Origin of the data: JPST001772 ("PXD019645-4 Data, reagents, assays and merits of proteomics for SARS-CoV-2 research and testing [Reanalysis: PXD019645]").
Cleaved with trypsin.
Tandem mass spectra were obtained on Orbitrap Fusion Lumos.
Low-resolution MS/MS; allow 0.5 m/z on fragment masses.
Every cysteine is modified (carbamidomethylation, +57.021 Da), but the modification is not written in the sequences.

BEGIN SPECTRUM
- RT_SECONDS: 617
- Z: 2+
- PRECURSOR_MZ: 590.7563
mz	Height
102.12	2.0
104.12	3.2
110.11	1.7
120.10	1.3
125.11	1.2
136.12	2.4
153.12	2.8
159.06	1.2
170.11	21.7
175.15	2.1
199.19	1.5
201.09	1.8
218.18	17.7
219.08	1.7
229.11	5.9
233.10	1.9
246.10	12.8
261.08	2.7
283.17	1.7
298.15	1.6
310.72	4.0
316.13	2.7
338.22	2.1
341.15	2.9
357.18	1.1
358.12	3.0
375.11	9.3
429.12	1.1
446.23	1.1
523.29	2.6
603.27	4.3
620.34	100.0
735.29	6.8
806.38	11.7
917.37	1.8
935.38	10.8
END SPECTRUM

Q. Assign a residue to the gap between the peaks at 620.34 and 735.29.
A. That is a gap of 114.95, so it matches aspartate (D) (residue mass 115.03).

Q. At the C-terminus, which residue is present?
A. That is arginine (R).

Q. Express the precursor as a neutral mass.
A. The m/z less the proton mass (1.00728), all multiplied by 2, is 1179.498 Da.

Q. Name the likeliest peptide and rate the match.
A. EMPDFDDRR - 85%

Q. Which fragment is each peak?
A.
175.15,y1+
446.23,y3+
261.08,b2+
358.12,b3+
620.34,b5+
735.29,b6+
806.38,y6-NH3+
341.15,b3-NH3+
603.27,b5-NH3+
102.12,a1+
233.10,a2+
104.12,immonium M
120.10,immonium F

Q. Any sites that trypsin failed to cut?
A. 1, namely after R8.

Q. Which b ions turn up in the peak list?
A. b2, b3, b5 and b6.

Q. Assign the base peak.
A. The peak at m/z 620.34 comes from b5+, that is, the first 5 residues (EMPDF), charge 1+.